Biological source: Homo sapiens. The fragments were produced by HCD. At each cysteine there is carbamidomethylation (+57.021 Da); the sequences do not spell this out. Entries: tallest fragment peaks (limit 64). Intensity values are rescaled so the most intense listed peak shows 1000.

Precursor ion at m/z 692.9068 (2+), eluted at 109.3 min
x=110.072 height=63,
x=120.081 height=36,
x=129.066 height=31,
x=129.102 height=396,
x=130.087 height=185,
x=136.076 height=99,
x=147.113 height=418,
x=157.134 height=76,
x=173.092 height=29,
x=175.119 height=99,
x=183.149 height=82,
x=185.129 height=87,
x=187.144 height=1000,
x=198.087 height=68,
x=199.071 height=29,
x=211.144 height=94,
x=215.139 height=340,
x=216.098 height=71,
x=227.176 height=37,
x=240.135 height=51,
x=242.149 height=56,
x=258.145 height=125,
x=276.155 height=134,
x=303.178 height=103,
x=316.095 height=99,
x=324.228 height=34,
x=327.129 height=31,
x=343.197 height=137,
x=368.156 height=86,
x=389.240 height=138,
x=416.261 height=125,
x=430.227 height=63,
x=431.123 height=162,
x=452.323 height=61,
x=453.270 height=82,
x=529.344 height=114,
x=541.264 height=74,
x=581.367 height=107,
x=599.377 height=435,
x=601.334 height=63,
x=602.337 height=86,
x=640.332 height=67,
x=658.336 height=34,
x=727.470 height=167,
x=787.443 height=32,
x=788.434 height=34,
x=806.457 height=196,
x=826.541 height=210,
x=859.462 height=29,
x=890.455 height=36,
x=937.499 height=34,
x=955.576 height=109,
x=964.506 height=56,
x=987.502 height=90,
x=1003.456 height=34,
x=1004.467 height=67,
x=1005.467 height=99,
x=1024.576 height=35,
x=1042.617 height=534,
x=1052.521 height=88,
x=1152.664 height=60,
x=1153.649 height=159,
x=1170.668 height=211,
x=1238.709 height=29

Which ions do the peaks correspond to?
147.113 y1 +K, 276.155 y2 +E, 389.240 y3 +L, 599.377 y5 +PI, 727.470 y6 +K, 826.541 y7 +V, 955.576 y8 +E, 1042.617 y9 +S, 1170.668 y10 +Q, 215.139 b2 +TL, 343.197 b3 +Q, 430.227 b4 +S, 658.336 b6 +EV, 1238.709 b11, 129.102 y1-H2O, 130.087 y1-NH3, 258.145 y2-H2O, 581.367 y5-H2O, 1152.664 y10-H2O, 1153.649 y10-NH3, 541.264 b5-H2O, 640.332 b6-H2O, 187.144 a2, 183.149 int PI-CO, 198.087 int QS-H2O, 211.144 int PI, 216.098 int QS, 227.176 int IL, 242.149 int LQ, 324.228 int PIL, 452.323 int KPIL, 453.270 int PILE

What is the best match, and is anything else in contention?
- TLQSEVKPILEK | 0.99

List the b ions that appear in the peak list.
b2, b3, b4, b6 and b11.

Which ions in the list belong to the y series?
y1, y2, y3, y5, y6, y7, y8, y9 and y10.

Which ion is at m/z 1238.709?
That's b11 at m/z 1238.709, in other words the first 11 residues (TLQSEVKPILE), charge 1+.